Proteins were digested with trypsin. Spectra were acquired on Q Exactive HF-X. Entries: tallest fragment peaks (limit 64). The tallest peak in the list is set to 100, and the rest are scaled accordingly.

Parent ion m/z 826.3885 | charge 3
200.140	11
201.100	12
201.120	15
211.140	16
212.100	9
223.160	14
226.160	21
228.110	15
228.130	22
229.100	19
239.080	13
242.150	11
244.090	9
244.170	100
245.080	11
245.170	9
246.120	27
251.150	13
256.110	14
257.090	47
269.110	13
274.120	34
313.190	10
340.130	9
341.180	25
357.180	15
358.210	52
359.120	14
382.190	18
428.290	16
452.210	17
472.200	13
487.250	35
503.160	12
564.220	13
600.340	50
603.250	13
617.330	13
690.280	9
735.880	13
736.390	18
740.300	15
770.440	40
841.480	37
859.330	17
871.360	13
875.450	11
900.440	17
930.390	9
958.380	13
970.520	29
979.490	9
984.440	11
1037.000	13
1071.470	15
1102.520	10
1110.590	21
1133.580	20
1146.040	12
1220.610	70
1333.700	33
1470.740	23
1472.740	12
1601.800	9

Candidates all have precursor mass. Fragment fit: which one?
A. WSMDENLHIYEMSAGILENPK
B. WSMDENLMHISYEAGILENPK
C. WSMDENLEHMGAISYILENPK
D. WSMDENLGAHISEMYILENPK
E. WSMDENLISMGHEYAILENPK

B, that is, WSMDENLMHISYEAGILENPK.

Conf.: confident
Fragment annotation: 242.150 internal AGI | 244.170 y2 | 246.120 a2 | 251.150 internal HI | 256.110 b2-H2O | 274.120 b2 | 341.180 y3-NH3 | 358.210 y3 | 359.120 internal DEN | 382.190 internal LMH | 472.200 internal DENL | 487.250 y4 | 564.220 b9-NH3²⁺ | 600.340 y5 | 735.880 y13²⁺ | 770.440 y7 | 841.480 y8 | 859.330 b7-NH3 | 970.520 y9 | 979.490 y17²⁺ | 1037.000 y18²⁺ | 1102.520 y19²⁺ | 1133.580 y10 | 1146.040 y20²⁺ | 1220.610 y11 | 1333.700 y12 | 1470.740 y13 | 1601.800 y14